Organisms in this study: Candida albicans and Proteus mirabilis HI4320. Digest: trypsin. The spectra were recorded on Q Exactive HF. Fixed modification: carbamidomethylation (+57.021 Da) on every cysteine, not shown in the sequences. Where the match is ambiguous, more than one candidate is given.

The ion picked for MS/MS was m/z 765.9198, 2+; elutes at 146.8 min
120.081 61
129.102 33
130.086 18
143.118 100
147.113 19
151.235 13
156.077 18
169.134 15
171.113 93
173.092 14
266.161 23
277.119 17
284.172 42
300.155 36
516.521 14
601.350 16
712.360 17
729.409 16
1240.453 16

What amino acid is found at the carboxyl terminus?
Lysine (K).

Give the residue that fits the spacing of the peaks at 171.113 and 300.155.
A residue mass of 129.043, that of glutamate (E), matches the observed gap of 129.042.

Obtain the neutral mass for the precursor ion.
1529.825 Da, i.e. (m/z − 1.00728) × 2.

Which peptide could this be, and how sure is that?
GLEFLLEQGFIHK
Match probability: 0.99

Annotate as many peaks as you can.
m/z 120.081: immonium F
m/z 129.102: y1-H2O
m/z 130.086: y1-NH3
m/z 143.118: a2
m/z 147.113: y1
m/z 171.113: b2
m/z 266.161: y2-H2O
m/z 277.119: internal EF
m/z 284.172: y2
m/z 300.155: b3
m/z 601.350: y5
m/z 729.409: y6

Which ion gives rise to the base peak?
The signal at m/z 143.118 is annotated a2: the first 2 residues (GL), charge 1+, minus CO.

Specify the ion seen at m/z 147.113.
That's y1 at m/z 147.113, in other words the last residue (K), charge 1+.